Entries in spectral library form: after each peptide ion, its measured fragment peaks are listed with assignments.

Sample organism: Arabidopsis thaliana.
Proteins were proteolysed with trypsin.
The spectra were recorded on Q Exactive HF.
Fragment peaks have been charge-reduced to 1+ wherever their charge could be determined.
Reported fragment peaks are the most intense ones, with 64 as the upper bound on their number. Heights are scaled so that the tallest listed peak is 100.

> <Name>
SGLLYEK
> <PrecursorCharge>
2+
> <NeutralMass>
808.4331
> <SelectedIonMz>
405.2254
# m/z  relative abundance  label
60.0450  7.9  a1
70.0658  8.9
72.0814  8.5
74.0606  2.8
83.6099  2.7
84.0449  4.8  immonium E-18
84.0814  14.7  immonium K-17
86.0969  100.0  immonium L/I
87.0557  4.8
88.0397  2.4
102.0553  6.9  immonium E
110.0715  7.3
117.0660  4.5  a2
120.0809  16.3
129.1025  9.4  y1-18
130.0865  6.3  y1-17
131.0815  2.3
136.0758  22.5  immonium Y
143.1180  8.5
145.0609  5.6  b2
147.1130  10.7  y1
157.1338  10.9
159.0763  3.3
159.0916  3.6
171.1125  2.5
173.1284  3.6
175.1191  8.9
183.1126  2.0
185.1288  4.7
185.1653  2.2
195.0879  2.7
199.1804  3.4
201.1237  2.5
207.1129  2.4
215.1392  2.6
231.1128  9.9
235.1073  4.7
245.1246  2.2
249.1236  11.3
249.1597  11.8
258.1449  8.0  b3
259.1076  3.1
262.1508  9.9
276.1551  3.9  y2
277.1550  4.2
288.2020  8.6
332.5004  1.9
370.5161  2.1
375.2340  8.5
379.8444  2.5
385.2538  2.0
385.5199  1.9
439.2183  7.3  y3
441.2131  2.3
454.2757  2.3
462.2667  12.9
531.2869  3.3
532.2919  5.6
533.3008  17.0
552.3020  8.5  y4
625.3191  4.0
696.3542  3.5
722.4048  1.9  y6
909.4206  3.1
Conf.: high

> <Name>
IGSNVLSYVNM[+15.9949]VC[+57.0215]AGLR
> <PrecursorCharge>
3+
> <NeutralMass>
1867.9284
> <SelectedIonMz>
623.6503
# m/z  relative abundance  label
136.0756  28.7  immonium Y
171.1131  7.2  b2
173.1287  3.0  LS-28 internal
175.1187  9.9  y1
181.0609  2.8
201.1235  4.0  LS internal
202.0819  4.2  SN internal
214.1182  6.0  NV internal
223.1070  7.1  SY-28 internal
235.1441  4.4
251.1014  7.7  SY internal
258.1452  2.9  b3
259.1037  4.2  GSN internal
262.0860  7.2  NM[+15.9949] internal
288.2030  2.8  y2
288.6488  5.3  y5^2+
301.1507  3.1  SNV internal
330.1763  4.8
345.2230  14.6  y3
346.1751  4.0
358.1714  12.0  GSNV internal
361.1536  5.2  VNM[+15.9949] internal
372.1872  4.0  b4
416.2607  23.3  y4
419.6955  3.5
426.2342  9.8
443.2594  7.6  a5
454.2285  8.9  b5-17
471.2551  18.5  b5
477.7432  4.0
540.2777  6.6
558.2850  2.8
559.2710  5.9
567.3143  4.2  b6-17
570.3347  12.2
576.2916  100.0  y5
584.3393  7.2  b6
611.2454  3.5
653.3630  5.4  b7-18
667.8462  4.4
671.3686  3.5  b7
675.3594  49.6  y6
685.3442  3.3
703.3389  6.9
714.3822  6.1
724.3318  4.4
758.3962  8.6  y7-64
816.4235  5.6  b8-18
817.4133  6.1  b8-17
822.3929  17.8  y7
829.4072  7.2
834.4326  7.2  b8
855.4056  2.8
871.4310  4.2
872.4387  19.6  y8-64
919.4073  4.0  y8-17
933.5012  3.1  b9
936.4377  44.0  y8
947.4022  4.5
1035.5116  6.2  y9
1047.5392  7.7  b10
1176.5681  3.9  b11-18
1194.5784  10.9  b11
1317.6501  5.7
Conf.: high

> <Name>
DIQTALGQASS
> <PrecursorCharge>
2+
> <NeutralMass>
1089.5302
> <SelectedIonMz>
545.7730
# m/z  relative abundance  label
84.0449  8.7  immonium Q-17
84.0816  4.4
86.0970  95.0  immonium L/I
88.0402  6.0  a1
101.0714  16.2  immonium Q
106.0502  13.9  y1
110.0716  16.9
120.0810  33.6
129.1022  11.8
130.0867  6.7
136.0757  33.5
141.1021  4.7
143.1178  5.0
147.1128  9.6
157.0597  3.7
159.0766  11.8  AS internal
159.0924  6.2
166.0866  4.7
175.0713  10.0  y2-18
175.1207  9.0
183.1140  4.6
185.1654  7.1
186.0872  13.6  GQ internal
187.1085  4.8
193.0820  35.1  y2
199.1804  25.2
201.1233  100.0  a2
212.1035  6.1  QT-18 internal
227.1757  7.0
228.0977  6.3
228.1341  5.2
229.1181  26.2  b2
230.1144  5.3  QT internal
242.1512  5.7  IQ internal
257.1224  10.5  GQA internal
264.1194  6.1  y3
283.1421  10.1
285.1348  6.6
289.1628  10.1
299.1721  6.6  LGQ internal
344.1560  5.6  GQAS internal
357.1795  11.0  b3
370.2097  5.4  ALGQ internal
404.1889  4.0
426.1663  5.0
431.1858  2.9  y5-18
440.2143  11.3  b4-18
449.1972  4.9  y5
458.2234  6.9  b4
491.2804  5.3
503.2545  6.9
511.2501  23.9  b5-18
529.2595  9.5  b5
616.3405  11.6
642.3461  8.3  b6
699.3510  6.4
757.3253  4.3
769.3963  4.9
800.4008  9.9
864.4099  14.3
875.4863  7.5
1096.5696  7.6
1243.6422  9.3
1406.7034  7.6
Conf.: high

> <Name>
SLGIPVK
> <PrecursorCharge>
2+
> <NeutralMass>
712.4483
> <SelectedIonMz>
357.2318
# m/z  relative abundance  label
50.2570  1.1
50.2597  2.3
60.0451  4.4  a1
69.0706  1.2
70.0657  9.3  immonium P
72.0813  9.4  immonium V
84.0814  4.5  immonium K-17
86.0969  63.9  immonium L/I
87.0557  3.4
110.0718  1.9
120.0811  11.6
129.1028  5.7  y1-18
130.0863  3.7  y1-17
143.1179  8.1  LG-28 internal
145.0970  3.2
147.1127  12.1  y1
157.1335  12.3
169.1335  6.9  PV-28 internal
171.1124  3.4  LG internal
171.1492  2.8
173.1284  100.0  a2
175.1189  5.7
183.1494  2.7
185.1286  7.7
197.1285  7.9  PV internal
201.1232  11.7  b2
222.2865  1.1
246.1809  1.1  y2
248.1601  1.2
249.6730  1.2
258.1444  5.0  b3
268.1650  2.8  GIP internal
284.1379  1.8
288.2023  2.2
304.6369  1.8
313.7147  2.1  y6^2+
314.1347  1.0
325.2236  2.6  y3-18
343.2336  50.2  y3
348.1534  1.0
367.2320  1.0  GIPV internal
383.2346  1.1
401.2863  5.2
456.3172  1.2  y4
498.3380  2.1
512.3173  1.1
513.3394  35.7  y5
516.3156  2.8
530.3290  13.5
540.2853  1.1
601.3674  16.0
666.2769  11.6
683.3039  1.9
696.2896  5.0
713.3138  4.5
713.4327  5.1
Conf.: high